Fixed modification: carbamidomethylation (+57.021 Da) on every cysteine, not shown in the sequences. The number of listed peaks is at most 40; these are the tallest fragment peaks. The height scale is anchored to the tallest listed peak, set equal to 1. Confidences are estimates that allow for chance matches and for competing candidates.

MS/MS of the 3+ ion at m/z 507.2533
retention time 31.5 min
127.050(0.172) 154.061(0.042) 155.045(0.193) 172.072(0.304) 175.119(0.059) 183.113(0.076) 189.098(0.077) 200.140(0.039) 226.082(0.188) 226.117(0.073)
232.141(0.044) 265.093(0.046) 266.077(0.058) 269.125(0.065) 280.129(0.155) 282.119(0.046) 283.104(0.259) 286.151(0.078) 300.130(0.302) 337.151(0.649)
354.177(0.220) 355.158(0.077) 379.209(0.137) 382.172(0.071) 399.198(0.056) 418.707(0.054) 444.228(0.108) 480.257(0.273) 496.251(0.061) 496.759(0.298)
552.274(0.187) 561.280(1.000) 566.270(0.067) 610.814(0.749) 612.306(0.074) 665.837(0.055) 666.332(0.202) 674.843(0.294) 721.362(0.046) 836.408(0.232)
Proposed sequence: GNQVERPQMTFGR
Confidence: 0.70
Other contenders: GNQVQ(+0.98)RPQMTFGR (0.20)
Precursor neutral mass: 1518.738 Da
Peak assignments under the best match:
175.119 → y1
232.141 → y2
379.209 → y3
480.257 → y4
836.408 → y7
418.707 → y7++
496.759 → y8++
561.280 → y9++
610.814 → y10++
674.843 → y11++
172.072 → b2
300.130 → b3
399.198 → b4
552.274 → y9-H2O++
665.837 → y11-H2O++
154.061 → b2-H2O
155.045 → b2-NH3
282.119 → b3-H2O
283.104 → b3-NH3
382.172 → b4-NH3
666.332 → b6-H2O
226.117 → int(PQ)
286.151 → int(ER)

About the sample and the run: Species: Homo sapiens. Protease: trypsin. Precursor fragmentation: HCD.